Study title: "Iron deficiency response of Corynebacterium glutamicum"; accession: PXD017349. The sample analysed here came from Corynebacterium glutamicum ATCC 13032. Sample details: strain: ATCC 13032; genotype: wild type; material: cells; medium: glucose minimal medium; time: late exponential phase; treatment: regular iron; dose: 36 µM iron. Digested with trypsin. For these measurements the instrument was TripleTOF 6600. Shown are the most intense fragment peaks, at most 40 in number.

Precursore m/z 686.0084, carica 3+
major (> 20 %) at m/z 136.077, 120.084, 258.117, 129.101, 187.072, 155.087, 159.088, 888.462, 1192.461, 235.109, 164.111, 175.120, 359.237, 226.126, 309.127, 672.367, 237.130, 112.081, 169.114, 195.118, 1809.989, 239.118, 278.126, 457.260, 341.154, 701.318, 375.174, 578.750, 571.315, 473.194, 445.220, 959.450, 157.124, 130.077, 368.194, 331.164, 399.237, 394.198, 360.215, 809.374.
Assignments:
* 120.084 = Imm-F
* 136.077 = Imm-Y
* 175.120 = y1
* 187.072 = b2
* 359.237 = y3
* 672.367 = y6
* 888.462 = y8
Best candidate: ADAIYPGYGFLSENAQLAR
Confidence: 90%
Calculated mass: 2055.0062 Da
Intensity explained: 24%
Bonds covered: 5 of 18
Source protein: Pyruvate carboxylase (Cgl0689, H7C7K2)
Species: Corynebacterium glutamicum
Precursor neutral mass: 2055.003 Da
Order not shown by the fragments: A1-D2, A3-L11, S12-E13, N14-Q16, L17-A18